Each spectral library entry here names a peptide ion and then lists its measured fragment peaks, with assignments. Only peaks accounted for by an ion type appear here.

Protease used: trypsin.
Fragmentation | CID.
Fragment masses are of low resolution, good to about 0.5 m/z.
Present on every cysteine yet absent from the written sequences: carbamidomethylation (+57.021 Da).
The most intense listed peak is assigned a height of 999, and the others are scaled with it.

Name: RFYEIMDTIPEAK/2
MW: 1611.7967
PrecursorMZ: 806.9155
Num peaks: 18
444.3 617 y4+
445.4 75 y4+ isotope
500.4 231 y9-H2O++
596.3 133 b4+
658.4 210 y6+
955.5 519 b7+
956.6 180 b7+ isotope
1017.6 76 y9+
1056.6 193 b8+
1057.6 89 b8+ isotope
1141.7 222 a9+
1152.7 82 b9-NH3+
1169.7 999 b9+
1170.6 442 b9+ isotope
1395.7 241 b11+
1396.7 139 b11+ isotope
1466.7 143 b12+
1467.7 90 b12+ isotope
P(correct): 90%

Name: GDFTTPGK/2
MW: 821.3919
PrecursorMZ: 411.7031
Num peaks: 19
120.1 235 imm. F
129.1 116 y1-H2O+
147.1 110 y1+
173.1 251 b2+
186.1 101 y2-H2O+
204.1 215 y2+
283.2 101 y3-H2O+
320.2 198 b3+
325.8 996 y6++
421.2 153 b4+
485.3 54 y5-H2O+
486.2 197 y5-NH3+
487.3 70 y5-NH3+ isotope
503.2 999 y5+
522.2 178 b5+
632.4 119 y6-H2O+
650.3 848 y6+
651.3 209 y6+ isotope
658.3 77 b7-H2O+
P(correct): 99%

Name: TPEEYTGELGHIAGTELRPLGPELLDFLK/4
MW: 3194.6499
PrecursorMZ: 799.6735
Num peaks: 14
664.5 87 b12++
707.3 76 y19+++
825.9 192 y23+++
859.9 492 y24+++
871.3 89 y15++
899.8 463 y16++ or b17++
914.3 572 y25+++
935.4 999 y17++
974.5 109 y8+
991.8 412 y18++
1000.2 621 y27+++
1032.5 107 y28+++
1088.9 98 y20++
1145.4 61 y21++
P(correct): 99%

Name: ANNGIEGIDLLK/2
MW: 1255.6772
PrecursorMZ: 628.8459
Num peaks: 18
340.2 61 b4-NH3+
442.3 52 a5+
452.3 42 b5-H2O+
453.2 129 b5-NH3+
470.3 74 b5+
488.4 257 y4+
536.3 141 y10++
658.4 539 y6+
751.4 71 b8-H2O+
752.4 165 b8-NH3+
769.5 160 b8+ or y7-H2O+
787.5 999 y7+
788.5 66 y7+ isotope
900.6 157 y8+
957.6 258 y9+
1054.6 43 y10-NH3+
1071.6 138 y10+
1110.6 69 b11+
P(correct): 99%